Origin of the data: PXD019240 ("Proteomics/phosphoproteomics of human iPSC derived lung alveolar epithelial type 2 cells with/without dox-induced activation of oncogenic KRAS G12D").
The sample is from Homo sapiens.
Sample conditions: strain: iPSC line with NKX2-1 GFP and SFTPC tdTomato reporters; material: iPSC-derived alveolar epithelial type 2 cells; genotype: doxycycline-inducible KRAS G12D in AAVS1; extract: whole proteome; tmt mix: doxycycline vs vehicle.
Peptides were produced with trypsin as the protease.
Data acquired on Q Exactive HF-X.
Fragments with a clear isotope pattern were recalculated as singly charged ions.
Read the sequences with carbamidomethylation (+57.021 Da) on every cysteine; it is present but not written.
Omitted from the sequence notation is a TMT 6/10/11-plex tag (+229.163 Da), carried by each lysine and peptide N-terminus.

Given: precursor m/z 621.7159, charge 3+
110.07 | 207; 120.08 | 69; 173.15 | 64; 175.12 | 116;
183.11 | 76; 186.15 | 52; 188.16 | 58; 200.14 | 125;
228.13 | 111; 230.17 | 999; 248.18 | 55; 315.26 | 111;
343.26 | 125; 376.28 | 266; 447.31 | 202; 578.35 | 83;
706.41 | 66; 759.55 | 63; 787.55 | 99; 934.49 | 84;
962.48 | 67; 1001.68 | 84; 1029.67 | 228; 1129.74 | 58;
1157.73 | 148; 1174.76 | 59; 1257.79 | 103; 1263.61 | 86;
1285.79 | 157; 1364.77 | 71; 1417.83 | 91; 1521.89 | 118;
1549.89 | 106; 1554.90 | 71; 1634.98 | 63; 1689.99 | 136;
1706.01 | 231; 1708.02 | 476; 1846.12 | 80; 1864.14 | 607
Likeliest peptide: ISKLEQQMAK
Reliability: 0.99
Precursor mass error: -0.5 ppm
Share of listed intensity explained: 46%
Bonds covered: 7 of 9
Residues the ladder does not order: S2-K3, L4-E5
Interpreted peaks: 230.17 whole tag, 315.26 a1, 343.26 b1, 376.28 y1, 447.31 y2, 578.35 y3, 706.41 y4, 759.55 a3, 787.55 b3, 1001.68 a5, 1029.67 b5, 1129.74 a6, 1157.73 b6, 1257.79 a7, 1285.79 b7